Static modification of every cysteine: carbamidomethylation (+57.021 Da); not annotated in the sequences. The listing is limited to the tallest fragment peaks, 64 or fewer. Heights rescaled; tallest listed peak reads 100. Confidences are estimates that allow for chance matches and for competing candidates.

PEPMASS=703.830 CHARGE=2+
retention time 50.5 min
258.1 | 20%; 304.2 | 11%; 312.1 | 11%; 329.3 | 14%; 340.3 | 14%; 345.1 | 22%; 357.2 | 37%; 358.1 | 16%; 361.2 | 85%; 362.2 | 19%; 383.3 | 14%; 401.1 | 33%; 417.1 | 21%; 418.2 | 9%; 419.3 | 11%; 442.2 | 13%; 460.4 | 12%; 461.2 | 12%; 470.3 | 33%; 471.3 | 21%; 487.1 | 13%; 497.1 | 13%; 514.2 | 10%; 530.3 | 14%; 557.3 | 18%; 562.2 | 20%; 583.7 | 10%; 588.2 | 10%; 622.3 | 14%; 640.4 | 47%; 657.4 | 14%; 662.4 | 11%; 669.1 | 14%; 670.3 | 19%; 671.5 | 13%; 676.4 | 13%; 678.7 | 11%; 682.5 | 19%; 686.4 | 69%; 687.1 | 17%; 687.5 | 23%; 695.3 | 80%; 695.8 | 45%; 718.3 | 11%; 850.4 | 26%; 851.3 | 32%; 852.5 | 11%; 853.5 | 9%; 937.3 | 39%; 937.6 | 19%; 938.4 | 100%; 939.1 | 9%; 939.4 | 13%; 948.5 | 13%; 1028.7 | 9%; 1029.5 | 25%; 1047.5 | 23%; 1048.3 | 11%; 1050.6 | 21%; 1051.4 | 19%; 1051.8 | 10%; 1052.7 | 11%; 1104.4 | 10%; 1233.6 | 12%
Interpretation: GAEVISCETVGER
Conf.: 99%
Formula: C56H95N17O23S | Source protein: FAD-binding domain-containing protein (AB1Y20_013118, A0AB34IMQ2) | Protein positions: 162-174 | Species: Prymnesium parvum | Residues whose order the peaks leave open: G1-E3, C7-V10, E12-R13
Assigned peaks: 258.1 -> b3+; 304.2 -> y2+; 357.2 -> b4+; 361.2 -> y3+; 362.2 -> y3+ 13C; 442.2 -> a5+ or y4-H2O+; 460.4 -> y4+ or y8-H2O++; 470.3 -> b5+; 557.3 -> b6+; 695.8 -> parent-NH3++; 850.4 -> y7+; 937.3 -> y8+; 1050.6 -> y9+

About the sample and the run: This one is from Prymnesium parvum. Sample conditions: strain: 12B1; material: lyophilized cell pellet; extract: tryptic peptides (urea/SDS lysate). The peptides come from proteins digested with trypsin. Tandem mass spectra were obtained on Orbitrap Fusion by means of CID fragmentation. Fragment m/z values are accurate only to about 0.5.